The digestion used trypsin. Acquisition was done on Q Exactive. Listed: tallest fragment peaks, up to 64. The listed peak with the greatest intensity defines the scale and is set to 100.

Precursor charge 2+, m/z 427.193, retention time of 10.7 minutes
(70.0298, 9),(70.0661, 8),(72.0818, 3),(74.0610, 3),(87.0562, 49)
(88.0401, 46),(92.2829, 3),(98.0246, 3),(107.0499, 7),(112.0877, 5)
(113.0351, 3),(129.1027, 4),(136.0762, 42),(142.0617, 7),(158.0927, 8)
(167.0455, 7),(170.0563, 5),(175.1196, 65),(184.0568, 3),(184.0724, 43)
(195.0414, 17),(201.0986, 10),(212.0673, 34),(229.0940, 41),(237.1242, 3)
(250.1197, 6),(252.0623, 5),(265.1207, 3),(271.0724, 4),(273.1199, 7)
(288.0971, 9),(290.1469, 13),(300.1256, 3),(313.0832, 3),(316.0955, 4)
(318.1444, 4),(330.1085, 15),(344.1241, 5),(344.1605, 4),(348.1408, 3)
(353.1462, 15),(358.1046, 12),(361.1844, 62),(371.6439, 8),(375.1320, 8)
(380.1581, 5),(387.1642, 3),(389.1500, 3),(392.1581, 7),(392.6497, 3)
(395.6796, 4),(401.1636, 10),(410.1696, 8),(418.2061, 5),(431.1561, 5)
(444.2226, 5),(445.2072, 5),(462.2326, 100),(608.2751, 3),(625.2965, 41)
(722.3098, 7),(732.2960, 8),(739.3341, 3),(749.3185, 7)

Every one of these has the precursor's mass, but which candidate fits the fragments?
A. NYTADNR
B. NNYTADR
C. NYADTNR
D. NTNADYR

B
b and y ions with a match: 2 for A, 8 for B, 2 for C and 2 for D.

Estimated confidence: near certain, 99%
Marked peaks: 175.1196 (y1); 290.1469 (y2); 361.1844 (y3); 462.2326 (y4); 625.2965 (y5); 739.3341 (y6); 229.0940 (b2); 392.1581 (b3); 158.0927 (y1-NH3); 273.1199 (y2-NH3); 344.1605 (y3-NH3); 444.2226 (y4-H2O); 445.2072 (y4-NH3); 608.2751 (y5-NH3); 722.3098 (y6-NH3); 212.0673 (b2-NH3); 375.1320 (b3-NH3); 87.0562 (a1); 201.0986 (a2); 237.1242 (int YT-CO); 265.1207 (int YT); 74.0610 (immonium T); 88.0401 (immonium D); 112.0877 (immonium R-NH3); 136.0762 (immonium Y)